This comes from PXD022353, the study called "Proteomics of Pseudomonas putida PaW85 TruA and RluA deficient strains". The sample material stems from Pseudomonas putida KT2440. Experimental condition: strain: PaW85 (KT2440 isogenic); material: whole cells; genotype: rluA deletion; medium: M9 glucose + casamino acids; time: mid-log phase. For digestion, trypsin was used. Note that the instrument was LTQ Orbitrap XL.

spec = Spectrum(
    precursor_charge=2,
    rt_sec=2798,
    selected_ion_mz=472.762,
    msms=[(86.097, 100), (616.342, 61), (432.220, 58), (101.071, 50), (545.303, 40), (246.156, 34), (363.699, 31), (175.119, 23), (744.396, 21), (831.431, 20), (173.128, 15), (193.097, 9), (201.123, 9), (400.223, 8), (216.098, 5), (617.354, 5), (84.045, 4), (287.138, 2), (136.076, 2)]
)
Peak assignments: y1 +R at 175.119; y2 +A at 246.156; y4 +GE at 432.220; y5 +I at 545.303; y6 +A at 616.342; y7 +Q at 744.396; y8 +S at 831.431; b2 +LS at 201.123; b4 +QA at 400.223; y7-H2O^2 at 363.699; a2 at 173.128; internal SQ at 216.098; immonium E-H2O at 84.045; immonium L/I at 86.097; immonium Q at 101.071
Top candidate: LSQAIGEAR [0.99]
Mods: none
Molecular formula: C39H69N13O14
Theoretical neutral mass: 943.5087 Da
Matched intensity: 96%
Cleavages seen: 7 of 8
From protein: Transcription elongation factor GreA (greA, Q88DU7)